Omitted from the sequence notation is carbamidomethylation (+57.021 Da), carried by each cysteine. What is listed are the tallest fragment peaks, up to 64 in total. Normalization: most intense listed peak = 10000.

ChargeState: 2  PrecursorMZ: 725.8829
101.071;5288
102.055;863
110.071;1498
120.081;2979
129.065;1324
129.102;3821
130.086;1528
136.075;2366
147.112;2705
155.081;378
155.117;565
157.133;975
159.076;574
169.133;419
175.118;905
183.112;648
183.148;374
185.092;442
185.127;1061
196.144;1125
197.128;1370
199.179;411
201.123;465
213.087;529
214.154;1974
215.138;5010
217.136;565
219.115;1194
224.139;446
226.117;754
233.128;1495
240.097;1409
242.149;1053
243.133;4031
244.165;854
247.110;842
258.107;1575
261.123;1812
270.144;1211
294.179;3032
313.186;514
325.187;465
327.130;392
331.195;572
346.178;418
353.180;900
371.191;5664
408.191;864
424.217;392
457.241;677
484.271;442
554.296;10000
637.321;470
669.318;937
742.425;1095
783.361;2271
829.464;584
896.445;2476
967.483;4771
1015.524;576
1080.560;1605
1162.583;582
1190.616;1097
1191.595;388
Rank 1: LEQIALNDPYFK 0.99
Mods: none
Matched intensity: 78%
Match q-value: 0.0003
Residues whose order the peaks leave open: L1-E2
Assigned peaks:
- 101.071: immonium Q
- 102.055: immonium E
- 120.081: immonium F
- 129.102: y(1)-H2O
- 130.086: y(1)-NH3
- 136.075: immonium Y
- 147.112: y(1)
- 157.133: internal IA-CO
- 185.092: internal DP-CO
- 185.127: internal IA
- 213.087: internal DP
- 214.154: internal QI-CO
- 215.138: a(2)
- 233.128: internal PY-CO
- 240.097: internal EQ-H2O
- 242.149: internal QI
- 243.133: b(2)
- 258.107: internal EQ
- 261.123: internal PY
- 294.179: y(2)
- 313.186: internal QIA
- 327.130: internal NDP
- 353.180: b(3)-H2O
- 371.191: b(3)
- 408.191: internal PYF
- 457.241: y(3)
- 484.271: b(4)
- 554.296: y(4)
- 669.318: y(5)
- 783.361: y(6)
- 896.445: y(7)
- 967.483: y(8)
- 1080.560: y(9)
- 1190.616: y(10)-H2O
- 1191.595: y(10)-NH3

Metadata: The proteins were cleaved with trypsin. Note that the instrument was Q Exactive. Note that fragments of known charge are reported as if singly charged.